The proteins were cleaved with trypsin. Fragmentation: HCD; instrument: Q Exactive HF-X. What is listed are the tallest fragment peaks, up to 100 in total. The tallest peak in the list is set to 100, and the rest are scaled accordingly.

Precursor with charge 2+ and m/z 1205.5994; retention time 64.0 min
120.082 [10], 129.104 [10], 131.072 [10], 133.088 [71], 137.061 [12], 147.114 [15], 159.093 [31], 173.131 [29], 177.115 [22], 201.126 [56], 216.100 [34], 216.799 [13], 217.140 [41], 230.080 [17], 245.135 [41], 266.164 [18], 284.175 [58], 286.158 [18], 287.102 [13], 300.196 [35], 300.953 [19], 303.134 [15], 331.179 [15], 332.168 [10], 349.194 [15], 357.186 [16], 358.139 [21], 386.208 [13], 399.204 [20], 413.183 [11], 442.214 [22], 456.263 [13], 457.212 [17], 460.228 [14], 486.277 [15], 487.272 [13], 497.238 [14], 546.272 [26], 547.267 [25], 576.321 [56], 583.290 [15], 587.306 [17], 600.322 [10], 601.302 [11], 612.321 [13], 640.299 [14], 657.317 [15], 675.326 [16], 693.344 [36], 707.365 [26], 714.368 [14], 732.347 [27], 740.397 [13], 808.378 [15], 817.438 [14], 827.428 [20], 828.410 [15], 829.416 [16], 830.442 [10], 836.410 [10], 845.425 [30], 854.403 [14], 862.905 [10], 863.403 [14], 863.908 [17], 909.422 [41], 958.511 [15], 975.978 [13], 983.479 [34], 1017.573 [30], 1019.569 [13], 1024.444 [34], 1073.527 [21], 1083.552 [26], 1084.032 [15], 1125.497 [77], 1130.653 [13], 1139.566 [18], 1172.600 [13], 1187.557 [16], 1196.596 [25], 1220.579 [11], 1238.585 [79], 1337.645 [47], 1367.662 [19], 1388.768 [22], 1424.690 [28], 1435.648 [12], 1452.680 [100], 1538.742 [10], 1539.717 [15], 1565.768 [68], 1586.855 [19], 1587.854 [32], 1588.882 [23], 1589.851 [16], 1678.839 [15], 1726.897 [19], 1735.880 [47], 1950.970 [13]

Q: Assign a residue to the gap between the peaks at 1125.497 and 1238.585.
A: The separation is 113.088, consistent with leucine or isoleucine (L/I) at residue mass 113.084.

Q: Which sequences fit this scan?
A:
* MLSQSQGLIDVLTDTDFFDHK, 99%

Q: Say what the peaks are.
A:
* 120.082 = immonium F
* 129.104 = y(1)-H2O+
* 147.114 = y(1)+
* 173.131 = int. LS-CO
* 201.126 = int. LS
* 216.100 = int. SQ
* 217.140 = a(2)+
* 245.135 = b(2)+
* 266.164 = y(2)-H2O+
* 284.175 = y(2)+
* 303.134 = int. SQS
* 332.168 = b(3)+
* 386.208 = int. SQGL
* 399.204 = y(3)+
* 442.214 = b(4)-H2O+
* 460.228 = b(4)+
* 546.272 = y(4)+
* 547.267 = b(5)+
* 657.317 = b(6)-H2O+
* 675.326 = b(6)+
* 693.344 = y(5)+
* 732.347 = b(7)+
* 808.378 = y(6)+
* 817.438 = a(8)+
* 827.428 = b(8)-H2O+
* 828.410 = b(8)-NH3+
* 829.416 = b(8)-NH3+ 13C
* 845.425 = b(8)+
* 909.422 = y(7)+
* 958.511 = b(9)+
* 975.978 = y(17)++
* 1024.444 = y(8)+
* 1073.527 = b(10)+
* 1125.497 = y(9)+
* 1172.600 = b(11)+
* 1196.596 = p-H2O++
* 1220.579 = y(10)-H2O+
* 1238.585 = y(10)+
* 1337.645 = y(11)+
* 1435.648 = y(12)-NH3+
* 1452.680 = y(12)+
* 1565.768 = y(13)+
* 1678.839 = y(14)+
* 1735.880 = y(15)+
* 1950.970 = y(17)+

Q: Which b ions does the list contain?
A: b2, b3, b4, b5, b6, b7, b8, b9, b10 and b11.